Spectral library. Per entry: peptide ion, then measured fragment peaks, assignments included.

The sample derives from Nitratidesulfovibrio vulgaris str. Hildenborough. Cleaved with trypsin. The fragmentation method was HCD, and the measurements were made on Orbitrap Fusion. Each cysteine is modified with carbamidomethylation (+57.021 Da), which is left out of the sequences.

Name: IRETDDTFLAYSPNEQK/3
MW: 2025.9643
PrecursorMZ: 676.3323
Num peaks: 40
102.06 107 imm. E
120.08 491 imm. F
129.10 210 y1-H2O+
136.08 260 imm. Y
147.11 110 y1+
147.87 103
147.88 85
147.88 83
173.47 519
173.49 309
185.13 94
197.13 177
200.14 83
215.14 478
235.14 166
242.15 391
243.13 179
263.14 171
389.19 101
481.27 190
481.77 366
615.31 424 b5+
643.87 94
649.34 238 y11++
685.47 87
692.38 274
702.35 201 y6+
730.34 89 b6+
813.38 91 b7-H2O+
831.39 275 b7+
865.41 244 y7+
878.44 344
936.45 341 y8+
950.46 91 a8+
961.54 350
962.54 999
977.51 201
978.45 512 b8+
1090.59 89
1091.54 80 b9+
Estimated confidence: near certain